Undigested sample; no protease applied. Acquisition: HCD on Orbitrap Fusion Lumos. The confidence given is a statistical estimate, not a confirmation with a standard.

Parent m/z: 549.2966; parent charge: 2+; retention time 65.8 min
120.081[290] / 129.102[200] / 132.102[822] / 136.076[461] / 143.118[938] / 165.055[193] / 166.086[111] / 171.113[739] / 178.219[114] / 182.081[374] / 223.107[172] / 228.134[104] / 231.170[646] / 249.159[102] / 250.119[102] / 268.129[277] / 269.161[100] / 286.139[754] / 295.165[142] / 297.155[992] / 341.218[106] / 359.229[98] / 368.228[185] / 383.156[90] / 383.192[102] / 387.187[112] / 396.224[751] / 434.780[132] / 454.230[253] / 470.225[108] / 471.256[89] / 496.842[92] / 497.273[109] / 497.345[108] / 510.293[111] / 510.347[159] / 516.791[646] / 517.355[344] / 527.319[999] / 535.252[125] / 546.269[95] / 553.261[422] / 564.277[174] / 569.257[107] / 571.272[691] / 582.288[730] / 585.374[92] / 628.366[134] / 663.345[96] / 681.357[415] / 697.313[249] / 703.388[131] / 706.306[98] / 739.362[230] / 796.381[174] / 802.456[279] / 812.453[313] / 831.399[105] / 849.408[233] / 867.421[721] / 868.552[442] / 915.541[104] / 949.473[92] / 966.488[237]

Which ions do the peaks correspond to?
132.102 = y1 +I | 231.170 = y2 +V | 359.229 = y3 +Q | 527.319 = y5 +PA | 628.366 = y6 +T | 812.453 = y8 +PS | 171.113 = b2 +GL | 286.139 = b3 +D | 383.192 = b4 +P | 470.225 = b5 +S | 571.272 = b6 +T | 739.362 = b8 +PA | 867.421 = b9 +Q | 966.488 = b10 +V | 341.218 = y3-H2O | 510.293 = y5-NH3 | 268.129 = b3-H2O | 553.261 = b6-H2O | 849.408 = b9-H2O | 143.118 = a2 | 228.134 = QV internal | 297.155 = PAQ internal | 396.224 = PAQV internal | 454.230 = PSTPA internal | 582.288 = PSTPAQ internal

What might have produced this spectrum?
GLDPSTPAQVI
Conf.: firm, 99%

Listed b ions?
b2, b3, b4, b5, b6, b8, b9 and b10.